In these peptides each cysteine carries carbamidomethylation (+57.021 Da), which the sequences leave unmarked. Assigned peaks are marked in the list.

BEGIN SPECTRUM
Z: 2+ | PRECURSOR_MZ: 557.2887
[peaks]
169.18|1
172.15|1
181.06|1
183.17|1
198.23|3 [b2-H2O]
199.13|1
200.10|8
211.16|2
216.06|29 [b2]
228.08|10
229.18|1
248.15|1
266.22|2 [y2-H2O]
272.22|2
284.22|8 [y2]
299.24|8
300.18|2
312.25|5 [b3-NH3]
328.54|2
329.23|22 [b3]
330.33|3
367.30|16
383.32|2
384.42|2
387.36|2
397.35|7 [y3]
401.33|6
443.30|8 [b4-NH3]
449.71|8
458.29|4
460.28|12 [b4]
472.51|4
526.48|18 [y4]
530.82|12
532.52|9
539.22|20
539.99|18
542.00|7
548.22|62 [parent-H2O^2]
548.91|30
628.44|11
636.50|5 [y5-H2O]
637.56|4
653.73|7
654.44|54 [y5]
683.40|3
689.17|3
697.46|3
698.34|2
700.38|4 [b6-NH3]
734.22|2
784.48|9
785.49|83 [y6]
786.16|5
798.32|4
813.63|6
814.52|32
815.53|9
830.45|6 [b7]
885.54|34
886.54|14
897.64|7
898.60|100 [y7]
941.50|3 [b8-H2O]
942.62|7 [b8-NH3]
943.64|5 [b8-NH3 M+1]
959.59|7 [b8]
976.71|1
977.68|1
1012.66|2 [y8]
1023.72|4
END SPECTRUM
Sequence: TNLMQELEK[Label:13C(6)15N(2)] (confidence 99%)
Elemental formula: C40[13C]6H80N10[15N]2O17S; Mass error: +0.1 ppm; Matched intensity: 56%; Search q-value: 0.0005; From protein: Signal recognition particle receptor FtsY (ftsY, A0A0H3KG31); Species: Staphylococcus aureus

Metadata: The sample was prepared from Staphylococcus aureus subsp. aureus str. Newman. Protease: trypsin. Fragment tolerance: 0.5 m/z.